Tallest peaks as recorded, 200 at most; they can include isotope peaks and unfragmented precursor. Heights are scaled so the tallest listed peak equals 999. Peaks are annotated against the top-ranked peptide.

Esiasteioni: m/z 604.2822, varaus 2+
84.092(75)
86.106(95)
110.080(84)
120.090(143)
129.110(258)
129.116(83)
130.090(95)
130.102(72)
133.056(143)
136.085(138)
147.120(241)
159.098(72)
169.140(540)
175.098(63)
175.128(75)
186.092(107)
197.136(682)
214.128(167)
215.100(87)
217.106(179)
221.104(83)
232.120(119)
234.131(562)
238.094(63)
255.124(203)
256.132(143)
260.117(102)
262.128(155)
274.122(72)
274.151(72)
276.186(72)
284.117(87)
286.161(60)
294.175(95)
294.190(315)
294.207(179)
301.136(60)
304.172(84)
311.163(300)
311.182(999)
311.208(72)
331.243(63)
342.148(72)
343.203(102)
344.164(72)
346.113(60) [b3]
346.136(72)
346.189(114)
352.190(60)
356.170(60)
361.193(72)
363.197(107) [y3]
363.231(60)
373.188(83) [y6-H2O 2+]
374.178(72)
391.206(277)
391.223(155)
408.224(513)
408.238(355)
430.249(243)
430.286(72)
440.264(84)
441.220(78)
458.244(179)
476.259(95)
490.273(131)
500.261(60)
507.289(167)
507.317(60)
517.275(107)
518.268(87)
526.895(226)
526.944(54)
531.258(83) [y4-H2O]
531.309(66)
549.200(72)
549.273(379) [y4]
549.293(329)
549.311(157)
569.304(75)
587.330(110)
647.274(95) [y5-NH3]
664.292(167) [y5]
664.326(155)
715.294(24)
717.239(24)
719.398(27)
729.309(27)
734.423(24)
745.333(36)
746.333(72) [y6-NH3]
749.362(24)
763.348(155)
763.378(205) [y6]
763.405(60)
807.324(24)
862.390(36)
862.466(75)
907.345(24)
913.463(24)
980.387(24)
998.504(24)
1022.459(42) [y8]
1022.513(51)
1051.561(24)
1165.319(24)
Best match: ANC(+57.02)VVDWTSR
Match confidence: fairly high
PTMs: carbamidomethylation on C3
Molecular formula: C50H78N16O17S
Intensity explained: 9%
Cleavages seen: 6 of 9
From protein: Outer membrane protein (A5JEE6)
Residues: 68-77
Taxon: Helicobacter pylori
Residues whose order the peaks leave open: A1-N2, T8-R10

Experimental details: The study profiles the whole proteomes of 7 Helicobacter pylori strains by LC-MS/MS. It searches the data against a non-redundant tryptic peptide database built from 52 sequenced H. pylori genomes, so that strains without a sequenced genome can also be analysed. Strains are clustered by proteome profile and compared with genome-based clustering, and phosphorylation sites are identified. Conditions of this sample: organism: Helicobacter pylori. Proteolytic enzyme: trypsin.